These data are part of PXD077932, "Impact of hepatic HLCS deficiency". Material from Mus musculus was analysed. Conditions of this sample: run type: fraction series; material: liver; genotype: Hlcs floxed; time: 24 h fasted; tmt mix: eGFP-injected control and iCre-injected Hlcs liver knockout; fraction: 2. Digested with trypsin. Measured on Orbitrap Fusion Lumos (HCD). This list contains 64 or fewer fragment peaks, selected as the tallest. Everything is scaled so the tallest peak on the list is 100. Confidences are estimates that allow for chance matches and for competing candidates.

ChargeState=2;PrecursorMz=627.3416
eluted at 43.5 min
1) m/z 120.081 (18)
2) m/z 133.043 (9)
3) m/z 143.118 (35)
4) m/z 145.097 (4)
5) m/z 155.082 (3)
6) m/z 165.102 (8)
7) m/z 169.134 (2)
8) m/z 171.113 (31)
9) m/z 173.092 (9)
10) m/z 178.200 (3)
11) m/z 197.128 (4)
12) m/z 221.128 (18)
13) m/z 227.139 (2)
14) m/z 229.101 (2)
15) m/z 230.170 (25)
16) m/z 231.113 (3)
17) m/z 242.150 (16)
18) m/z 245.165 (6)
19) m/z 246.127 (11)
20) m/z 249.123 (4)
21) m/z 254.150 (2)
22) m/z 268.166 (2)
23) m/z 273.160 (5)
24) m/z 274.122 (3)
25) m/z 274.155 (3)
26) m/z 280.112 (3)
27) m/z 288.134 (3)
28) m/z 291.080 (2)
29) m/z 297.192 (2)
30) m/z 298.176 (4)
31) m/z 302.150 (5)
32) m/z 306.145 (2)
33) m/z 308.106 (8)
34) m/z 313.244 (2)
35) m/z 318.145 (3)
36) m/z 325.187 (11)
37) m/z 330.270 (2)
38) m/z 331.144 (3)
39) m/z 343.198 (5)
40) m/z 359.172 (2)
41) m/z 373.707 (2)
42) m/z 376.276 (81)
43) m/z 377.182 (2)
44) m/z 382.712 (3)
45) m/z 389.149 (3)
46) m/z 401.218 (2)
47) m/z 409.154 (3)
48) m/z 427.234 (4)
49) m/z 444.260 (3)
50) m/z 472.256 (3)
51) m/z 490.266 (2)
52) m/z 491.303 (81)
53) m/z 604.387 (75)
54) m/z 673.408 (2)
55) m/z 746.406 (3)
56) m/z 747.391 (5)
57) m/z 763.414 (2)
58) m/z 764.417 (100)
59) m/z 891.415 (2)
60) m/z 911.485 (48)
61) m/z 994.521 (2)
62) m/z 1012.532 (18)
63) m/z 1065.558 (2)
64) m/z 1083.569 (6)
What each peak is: 376.276 [y1]; 491.303 [y2]; 604.387 [y3]; 764.417 [y4]; 382.712 [y4^2]; 911.485 [y5]; 1012.532 [y6]; 1083.569 [y7]; 171.113 [b2]; 242.150 [b3]; 343.198 [b4]; 490.266 [b5]; 746.406 [y4-18]; 747.391 [y4-17]; 373.707 [y4-18^2]; 994.521 [y6-18]; 1065.558 [y7-18]; 325.187 [b4-18]; 472.256 [b5-18]; 143.118 [a2]; 145.097 [internal-AT-28]; 155.082 [internal-AT-18]; 173.092 [internal-AT]; 221.128 [internal-TF-28]; 231.113 [internal-TF-18]; 246.127 [internal-C(cam)L-28]; 249.123 [internal-TF]; 274.122 [internal-C(cam)L]; 280.112 [internal-FC(cam)-28]; 308.106 [internal-FC(cam)]; 389.149 [internal-C(cam)LD]; 409.154 [internal-TFC(cam)]; 120.081 [immonium F]; 133.043 [immonium C(cam)]; 230.170 [cleaved tag]
Plausible peptides:
1. GLATFC(cam)LDK(tmt) | confident
Modifications: carbamidomethylation on C6 and a TMT 6/10/11-plex tag on K9 | Formula: C53[13C]4H93N12[15N]O16S | Precursor error: -0.2 ppm | Matched intensity: 89% | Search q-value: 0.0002